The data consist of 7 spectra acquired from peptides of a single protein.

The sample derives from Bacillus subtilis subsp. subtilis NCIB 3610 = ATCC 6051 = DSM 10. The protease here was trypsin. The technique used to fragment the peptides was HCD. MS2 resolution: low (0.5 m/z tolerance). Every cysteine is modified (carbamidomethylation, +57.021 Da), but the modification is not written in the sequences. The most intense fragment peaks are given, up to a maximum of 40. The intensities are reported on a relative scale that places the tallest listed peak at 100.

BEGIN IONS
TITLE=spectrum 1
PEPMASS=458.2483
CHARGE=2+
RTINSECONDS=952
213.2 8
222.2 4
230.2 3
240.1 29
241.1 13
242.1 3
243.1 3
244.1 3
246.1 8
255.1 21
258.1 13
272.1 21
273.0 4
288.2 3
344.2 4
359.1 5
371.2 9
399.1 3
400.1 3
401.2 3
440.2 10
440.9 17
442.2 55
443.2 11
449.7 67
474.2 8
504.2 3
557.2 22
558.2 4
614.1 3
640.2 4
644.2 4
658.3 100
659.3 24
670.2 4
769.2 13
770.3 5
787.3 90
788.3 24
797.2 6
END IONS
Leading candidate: KETDAVPR, probability 99%
Annotated peaks:
- y2, 272.1
- y3, 371.2
- y4, 442.2
- y5, 557.2
- y6, 658.3
- y7, 787.3
- b2, 258.1
- b3, 359.1
- b4, 474.2
- b6, 644.2
- y2-NH3, 255.1
- y6-H2O, 640.2
- b2-H2O, 240.1
- a2, 230.2
- y4 13C, 443.2
- y5 13C, 558.2
- y6 13C, 659.3
- y7 13C, 788.3

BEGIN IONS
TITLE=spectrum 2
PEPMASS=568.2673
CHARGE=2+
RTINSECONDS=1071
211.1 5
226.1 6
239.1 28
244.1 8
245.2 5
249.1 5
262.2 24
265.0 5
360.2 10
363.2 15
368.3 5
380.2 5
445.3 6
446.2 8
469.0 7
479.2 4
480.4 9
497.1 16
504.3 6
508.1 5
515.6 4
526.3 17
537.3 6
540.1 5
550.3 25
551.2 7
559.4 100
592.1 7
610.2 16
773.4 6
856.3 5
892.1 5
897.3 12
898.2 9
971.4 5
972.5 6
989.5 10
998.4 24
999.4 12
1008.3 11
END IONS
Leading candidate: HTEEIYTDK, probability 99%
Annotated peaks:
- y2, 262.2
- y3, 363.2
- y4, 526.3
- y7, 897.3
- y8, 998.4
- b2, 239.1
- b4, 497.1
- b4++, 249.1
- b5, 610.2
- b6, 773.4
- b8, 989.5
- y2-H2O, 244.1
- b4-H2O, 479.2
- b7-H2O, 856.3
- b8-H2O, 971.4
- a2, 211.1
- parent-H2O++, 559.4
- y7 13C, 898.2
- y8 13C, 999.4

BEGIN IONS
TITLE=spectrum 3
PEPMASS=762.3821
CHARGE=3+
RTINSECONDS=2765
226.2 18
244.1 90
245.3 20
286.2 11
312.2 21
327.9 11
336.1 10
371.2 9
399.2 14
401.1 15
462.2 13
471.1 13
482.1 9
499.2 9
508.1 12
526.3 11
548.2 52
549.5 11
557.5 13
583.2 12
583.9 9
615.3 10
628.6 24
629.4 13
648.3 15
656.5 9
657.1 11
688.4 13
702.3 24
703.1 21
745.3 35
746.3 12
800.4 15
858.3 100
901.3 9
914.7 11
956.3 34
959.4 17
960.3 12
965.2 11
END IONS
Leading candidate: REDGSAELTHCFPVDITIPK, probability 99%
Annotated peaks:
- y2, 244.1
- y14+++, 557.5
- b3, 401.1
- b7, 745.3
- b9, 959.4
- b12++, 702.3
- b14++, 800.4
- b17++, 965.2
- b2 or y5++, 286.2
- b8 or b15++, 858.3
- y16++ or b16++, 914.7
- b7 13C, 746.3
- b9 13C, 960.3

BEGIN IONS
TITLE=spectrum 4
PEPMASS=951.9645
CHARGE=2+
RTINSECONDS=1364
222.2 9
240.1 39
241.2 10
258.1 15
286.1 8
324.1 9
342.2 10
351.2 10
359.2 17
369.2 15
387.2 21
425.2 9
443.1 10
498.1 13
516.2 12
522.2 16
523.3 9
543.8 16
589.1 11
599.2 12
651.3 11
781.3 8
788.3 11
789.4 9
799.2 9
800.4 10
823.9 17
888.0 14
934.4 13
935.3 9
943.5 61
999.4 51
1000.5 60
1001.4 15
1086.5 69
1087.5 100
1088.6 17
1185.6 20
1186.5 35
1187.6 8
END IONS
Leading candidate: EKEETTVSPNHEYALR, probability 99%
Annotated peaks:
- y4, 522.2
- y5, 651.3
- y6, 788.3
- y8, 999.4
- y9, 1086.5
- y9++, 543.8
- y10, 1185.6
- b2, 258.1
- b3, 387.2
- b4, 516.2
- y3-NH3, 342.2
- b2-H2O, 240.1
- b3-H2O, 369.2
- b4-H2O, 498.1
- b5-H2O, 599.2
- b7-H2O, 799.2
- b7-NH3, 800.4
- a5, 589.1
- a10, 1087.5
- y3 or a3, 359.2

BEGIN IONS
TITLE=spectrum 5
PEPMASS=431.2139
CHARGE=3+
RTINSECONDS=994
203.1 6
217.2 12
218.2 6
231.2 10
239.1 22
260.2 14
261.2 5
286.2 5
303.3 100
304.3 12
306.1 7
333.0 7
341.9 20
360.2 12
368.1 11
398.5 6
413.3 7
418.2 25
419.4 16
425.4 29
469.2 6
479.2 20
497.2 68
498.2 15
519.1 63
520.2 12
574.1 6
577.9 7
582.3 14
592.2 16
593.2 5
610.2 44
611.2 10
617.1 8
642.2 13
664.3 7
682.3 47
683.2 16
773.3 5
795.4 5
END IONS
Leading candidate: HTEEIYTDKR, probability 99%
Annotated peaks:
- y2, 303.3
- y3, 418.2
- y4, 519.1
- y5, 682.3
- y5++, 341.9
- y6, 795.4
- y6++, 398.5
- y9++, 577.9
- b2, 239.1
- b3, 368.1
- b4, 497.2
- b5, 610.2
- b5++, 306.1
- b6, 773.3
- y2-NH3, 286.2
- y5-H2O, 664.3
- b4-H2O, 479.2
- a4, 469.2
- parent-H2O+++, 425.4
- b4 13C, 498.2
- y4 13C, 520.2
- b5 13C, 611.2
- y5 13C, 683.2

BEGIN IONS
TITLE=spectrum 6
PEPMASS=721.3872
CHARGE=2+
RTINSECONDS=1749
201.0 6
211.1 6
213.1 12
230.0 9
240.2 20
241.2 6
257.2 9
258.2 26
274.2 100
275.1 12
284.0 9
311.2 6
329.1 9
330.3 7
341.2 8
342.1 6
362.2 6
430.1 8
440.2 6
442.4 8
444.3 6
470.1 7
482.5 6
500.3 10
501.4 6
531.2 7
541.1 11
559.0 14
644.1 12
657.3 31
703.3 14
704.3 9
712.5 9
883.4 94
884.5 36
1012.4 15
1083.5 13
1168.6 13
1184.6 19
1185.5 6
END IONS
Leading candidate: KETAEPAAAIADVR, probability 99%
Annotated peaks:
- y2, 274.2
- y6, 644.1
- y9, 883.4
- y9++, 442.4
- y10, 1012.4
- y11, 1083.5
- y12, 1184.6
- y13++, 657.3
- b2, 258.2
- b4, 430.1
- b5, 559.0
- b12, 1168.6
- y2-NH3, 257.2
- b2-H2O, 240.2
- b3-H2O, 341.2
- b5-H2O, 541.1
- a2, 230.0
- a5, 531.2
- parent-H2O++, 712.5
- y9 13C, 884.5
- y12 13C, 1185.5

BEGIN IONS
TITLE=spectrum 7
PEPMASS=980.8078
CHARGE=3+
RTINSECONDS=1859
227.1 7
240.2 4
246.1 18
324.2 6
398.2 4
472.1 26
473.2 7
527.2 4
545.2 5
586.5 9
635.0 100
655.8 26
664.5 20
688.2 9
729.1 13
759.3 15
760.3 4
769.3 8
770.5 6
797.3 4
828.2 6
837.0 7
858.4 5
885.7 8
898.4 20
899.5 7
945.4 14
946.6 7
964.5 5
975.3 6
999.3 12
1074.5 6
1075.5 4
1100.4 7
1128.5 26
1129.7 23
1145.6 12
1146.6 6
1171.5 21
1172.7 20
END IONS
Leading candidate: AGLREELETEKAESEPPESVASEPEAR, probability 99%
Annotated peaks:
- y2, 246.1
- y4, 472.1
- y6, 688.2
- y7, 759.3
- y8, 858.4
- y9, 945.4
- y10, 1074.5
- y11, 1171.5
- y11++, 586.5
- y12++, 635.0
- b4, 398.2
- b5, 527.2
- b7, 769.3
- b8, 898.4
- b9, 999.3
- b10, 1128.5
- b12++, 664.5
- b13++, 729.1
- b15++, 837.0
- b16++, 885.7
- a10, 1100.4
- y7 13C, 760.3
- b8 13C, 899.5
- y10 13C, 1075.5

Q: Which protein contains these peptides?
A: Stage VI sporulation protein D (spoVID, P37963).

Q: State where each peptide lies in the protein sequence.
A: HTEEIYTDK (63-71), HTEEIYTDKR (63-72), REDGSAELTHCFPVDITIPK (80-99), AGLREELETEKAESEPPESVASEPEAR (199-225), KETAEPAAAIADVR (272-285), EKEETTVSPNHEYALR (321-336), KETDAVPR (480-487).

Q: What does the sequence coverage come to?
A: 95/575 residues (17%).